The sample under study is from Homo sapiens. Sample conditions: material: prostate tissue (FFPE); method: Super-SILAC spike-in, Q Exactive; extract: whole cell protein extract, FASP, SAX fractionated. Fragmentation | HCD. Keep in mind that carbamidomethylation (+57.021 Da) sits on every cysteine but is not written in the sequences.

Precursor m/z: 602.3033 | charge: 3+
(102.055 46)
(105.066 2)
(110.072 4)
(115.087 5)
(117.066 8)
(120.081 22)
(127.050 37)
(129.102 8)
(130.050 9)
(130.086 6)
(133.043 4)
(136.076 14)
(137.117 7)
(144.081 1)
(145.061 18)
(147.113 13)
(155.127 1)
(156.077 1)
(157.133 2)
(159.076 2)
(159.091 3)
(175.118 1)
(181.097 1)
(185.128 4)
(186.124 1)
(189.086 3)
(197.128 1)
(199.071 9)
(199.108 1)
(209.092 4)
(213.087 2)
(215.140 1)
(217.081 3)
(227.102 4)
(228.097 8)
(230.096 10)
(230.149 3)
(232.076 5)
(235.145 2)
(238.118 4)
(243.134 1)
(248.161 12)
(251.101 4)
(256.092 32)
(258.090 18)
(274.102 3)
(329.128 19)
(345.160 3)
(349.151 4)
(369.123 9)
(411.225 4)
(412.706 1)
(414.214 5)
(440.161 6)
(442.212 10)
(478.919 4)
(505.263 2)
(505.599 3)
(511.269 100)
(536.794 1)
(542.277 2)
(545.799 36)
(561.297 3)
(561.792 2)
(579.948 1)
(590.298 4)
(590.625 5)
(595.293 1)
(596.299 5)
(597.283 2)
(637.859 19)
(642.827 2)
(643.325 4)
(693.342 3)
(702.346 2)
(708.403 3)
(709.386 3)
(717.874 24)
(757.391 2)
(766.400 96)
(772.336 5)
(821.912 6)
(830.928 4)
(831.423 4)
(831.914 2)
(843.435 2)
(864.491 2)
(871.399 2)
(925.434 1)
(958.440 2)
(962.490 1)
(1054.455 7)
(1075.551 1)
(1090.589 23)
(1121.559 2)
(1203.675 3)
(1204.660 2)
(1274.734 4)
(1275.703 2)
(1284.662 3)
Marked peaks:
102.055,imm. E
117.066,a2
127.050,b2-H2O
129.102,y1-H2O
130.086,y1-NH3
133.043,imm. C(cam)
136.076,imm. Y
145.061,b2
147.113,y1
157.133,AL-CO internal
185.128,AL internal
189.086,SE-CO internal
199.071,SE-H2O internal
199.108,EP-CO internal
209.092,EP-H2O internal
217.081,SE internal
227.102,EP internal
230.096,PC-CO internal
230.149,y2-H2O
232.076,CA internal
248.161,y2
256.092,b3-H2O
258.090,PC internal
274.102,b3
329.128,PCA internal
345.160,CAL internal
411.225,y3
442.212,PCAL internal
511.269,y13+++
536.794,y9-H2O++
545.799,y9++
596.299,precursor-H2O+++
637.859,y11++
717.874,y12++
757.391,y13-H2O++
766.400,y13++
821.912,y14-H2O++
830.928,y14++
831.423,y14++ isotope
864.491,y7
1090.589,y9
1203.675,y10
Top candidate: GSEPCALPERPSLYTK, 0.99
Modifications: only the fixed ones
Elemental formula: C78H125N21O26S
Calculated mass: 1803.8825 Da
Share of listed intensity explained: 76%
Bonds covered: 10 of 15
From protein: Prostate-specific antigen (KLK3, P07288)
Location: 230-245
Species: Homo sapiens